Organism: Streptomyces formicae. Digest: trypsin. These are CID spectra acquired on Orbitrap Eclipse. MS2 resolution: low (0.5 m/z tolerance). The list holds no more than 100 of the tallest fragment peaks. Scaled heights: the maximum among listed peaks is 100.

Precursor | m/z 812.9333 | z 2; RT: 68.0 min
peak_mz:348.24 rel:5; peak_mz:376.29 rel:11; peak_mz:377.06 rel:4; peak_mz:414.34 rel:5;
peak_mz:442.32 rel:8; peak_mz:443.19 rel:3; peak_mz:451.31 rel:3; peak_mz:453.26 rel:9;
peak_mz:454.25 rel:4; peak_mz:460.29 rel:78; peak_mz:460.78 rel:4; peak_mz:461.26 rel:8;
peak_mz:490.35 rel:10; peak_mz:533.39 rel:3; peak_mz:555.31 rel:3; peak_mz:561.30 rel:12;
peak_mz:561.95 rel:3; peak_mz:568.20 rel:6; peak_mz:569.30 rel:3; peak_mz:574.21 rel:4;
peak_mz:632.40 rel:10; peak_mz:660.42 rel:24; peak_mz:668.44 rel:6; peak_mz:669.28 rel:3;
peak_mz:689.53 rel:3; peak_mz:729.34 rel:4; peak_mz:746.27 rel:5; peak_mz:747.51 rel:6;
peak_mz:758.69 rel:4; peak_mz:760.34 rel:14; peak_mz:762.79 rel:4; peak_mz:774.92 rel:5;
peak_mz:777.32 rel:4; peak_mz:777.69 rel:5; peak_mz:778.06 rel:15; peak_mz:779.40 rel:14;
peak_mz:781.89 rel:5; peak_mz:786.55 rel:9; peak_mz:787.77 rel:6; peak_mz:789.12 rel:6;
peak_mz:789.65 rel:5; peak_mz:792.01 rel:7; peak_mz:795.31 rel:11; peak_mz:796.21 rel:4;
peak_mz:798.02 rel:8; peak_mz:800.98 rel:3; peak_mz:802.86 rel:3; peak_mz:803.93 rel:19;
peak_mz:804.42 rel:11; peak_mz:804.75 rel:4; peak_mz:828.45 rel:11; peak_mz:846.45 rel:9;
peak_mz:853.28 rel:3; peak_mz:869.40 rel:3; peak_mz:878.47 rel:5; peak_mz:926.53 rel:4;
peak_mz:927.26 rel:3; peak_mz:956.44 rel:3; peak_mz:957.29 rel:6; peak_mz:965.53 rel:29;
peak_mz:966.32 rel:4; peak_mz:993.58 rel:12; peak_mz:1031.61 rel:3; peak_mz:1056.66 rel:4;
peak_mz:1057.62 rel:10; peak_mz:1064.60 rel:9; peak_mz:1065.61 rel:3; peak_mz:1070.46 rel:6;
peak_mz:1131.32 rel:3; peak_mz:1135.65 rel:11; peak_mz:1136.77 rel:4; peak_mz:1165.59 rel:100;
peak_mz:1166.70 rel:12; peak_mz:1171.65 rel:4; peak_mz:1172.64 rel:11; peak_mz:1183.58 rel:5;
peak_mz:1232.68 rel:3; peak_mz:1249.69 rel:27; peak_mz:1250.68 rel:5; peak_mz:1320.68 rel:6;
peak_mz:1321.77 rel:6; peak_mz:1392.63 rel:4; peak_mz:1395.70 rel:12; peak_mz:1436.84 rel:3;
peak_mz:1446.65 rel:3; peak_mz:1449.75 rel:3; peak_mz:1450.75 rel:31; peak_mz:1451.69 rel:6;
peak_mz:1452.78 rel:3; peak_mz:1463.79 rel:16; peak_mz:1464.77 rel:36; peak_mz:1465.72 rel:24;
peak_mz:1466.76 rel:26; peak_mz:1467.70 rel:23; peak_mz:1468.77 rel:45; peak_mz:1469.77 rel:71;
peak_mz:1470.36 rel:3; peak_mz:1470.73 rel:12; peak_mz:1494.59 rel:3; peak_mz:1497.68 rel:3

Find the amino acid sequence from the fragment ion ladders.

The precursor m/z of 812.9333 at charge 2+ translates to a neutral mass of 1623.852 Da.

y series read C-terminus first; origin at water plus a proton (19.018):
y 460.29: +441.27 = a gap, left open
y 779.40: +319.11 = possibly R + Y (order not shown)
y 878.47: +99.07 = V
y 965.53: +87.06 = S
y 1064.60: +99.07 = V
y 1135.65: +71.05 = A
y 1249.69: +114.04 = N
Gap from the last y ion to MH+: 375.17 = A with the terminal +304.21

The b series goes from the N-terminus, and its starting value is a proton (1.007):
b1 376.29: +375.28 = A with the terminal +304.21
b2 490.35: +114.06 = N
b3 561.30: +70.95 = A
b4 660.42: +99.12 = V
b5 747.51: +87.09 = S
b6 846.45: +98.94 = V
b7 993.58: +147.13 = F
b9 1165.59: +172.01 = possibly A + T, or D + G (order not shown)
b 1321.77: +156.18 = possibly R, or G + V (order not shown)
b 1450.75: +128.98 = E
From the end of the b ladder to the whole peptide (MH+, less water): 156.10 = R

Result: [TMTpro]-ANAVSVF{172.01}{156.18}ER, incomplete where a mass is shown.

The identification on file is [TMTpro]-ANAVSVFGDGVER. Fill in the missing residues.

GD weighs 172.048, for the gap of 172.01.
GV weighs 156.090, for the gap of 156.18.
The whole peptide comes to 1623.854 Da, against 1623.852 measured.

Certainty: confident
Identified fragments:
460.29  y4
779.40  y7
878.47  y8
965.53  y9
1064.60  y10
1135.65  y11
1249.69  y12
376.29  b1
490.35  b2
561.30  b3
660.42  b4
747.51  b5
846.45  b6
993.58  b7
1165.59  b9
1321.77  b11
1450.75  b12
442.32  y4-H2O
1232.68  y12-NH3
828.45  b6-H2O
348.24  a1
533.39  a3
632.40  y6 or a4
803.93  prec-H2O++
1065.61  y10 isotope
1136.77  y11 isotope
1166.70  b9 isotope
1250.68  y12 isotope
1451.69  b12 isotope